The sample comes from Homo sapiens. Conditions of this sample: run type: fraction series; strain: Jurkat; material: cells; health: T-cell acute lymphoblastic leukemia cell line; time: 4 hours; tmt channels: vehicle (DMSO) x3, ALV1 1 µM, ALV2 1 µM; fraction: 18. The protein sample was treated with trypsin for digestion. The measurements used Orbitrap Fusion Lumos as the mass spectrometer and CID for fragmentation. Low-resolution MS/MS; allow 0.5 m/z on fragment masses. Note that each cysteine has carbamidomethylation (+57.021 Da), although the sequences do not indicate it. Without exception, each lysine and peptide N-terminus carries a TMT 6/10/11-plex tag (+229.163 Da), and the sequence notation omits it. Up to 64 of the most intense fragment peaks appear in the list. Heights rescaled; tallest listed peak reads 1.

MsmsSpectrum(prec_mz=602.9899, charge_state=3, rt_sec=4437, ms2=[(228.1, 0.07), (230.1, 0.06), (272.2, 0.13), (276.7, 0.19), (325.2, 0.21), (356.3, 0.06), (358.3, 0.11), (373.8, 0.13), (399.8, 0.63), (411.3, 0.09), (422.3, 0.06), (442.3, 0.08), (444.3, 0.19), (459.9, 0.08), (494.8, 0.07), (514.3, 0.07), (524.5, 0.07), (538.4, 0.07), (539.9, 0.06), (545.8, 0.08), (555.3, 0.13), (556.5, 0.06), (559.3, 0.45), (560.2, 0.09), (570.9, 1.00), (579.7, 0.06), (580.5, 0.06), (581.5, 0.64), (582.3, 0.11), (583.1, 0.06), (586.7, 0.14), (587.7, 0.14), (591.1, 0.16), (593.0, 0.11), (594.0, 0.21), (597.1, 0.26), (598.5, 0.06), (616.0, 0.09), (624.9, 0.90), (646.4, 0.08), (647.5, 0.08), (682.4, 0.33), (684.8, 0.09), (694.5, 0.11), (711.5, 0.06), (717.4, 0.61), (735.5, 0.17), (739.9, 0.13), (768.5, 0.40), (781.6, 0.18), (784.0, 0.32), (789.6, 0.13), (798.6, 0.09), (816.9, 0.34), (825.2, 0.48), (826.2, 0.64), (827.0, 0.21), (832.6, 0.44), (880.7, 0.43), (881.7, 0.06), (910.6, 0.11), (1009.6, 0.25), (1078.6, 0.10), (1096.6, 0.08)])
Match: VDDSAYESLGLRPR, probability 0.99
Modified residues: only the fixed ones | Intensity explained: 53% | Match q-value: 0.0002 | Observed mass: 1805.948 Da
Fragment assignments: 272.2 y2, 356.3 y6++, 399.8 y7++, 411.3 y3-NH3 or y11-H2O+++, 444.3 b2, 524.5 y4-NH3, 539.9 b8-H2O++, 545.8 y9++, 559.3 b3, 560.2 b3 isotope, 581.5 y10++, 598.5 y5, 616.0 y11-H2O++, 624.9 y11++, 646.4 b4, 682.4 y12++, 694.5 y6-NH3, 711.5 y6, 717.4 b5, 739.9 y13++, 768.5 b12++, 781.6 y7-NH3, 798.6 y7, 816.9 b13++, 880.7 b6, 881.7 b6 isotope, 910.6 y8-NH3, 1009.6 b7, 1078.6 b8-H2O, 1096.6 b8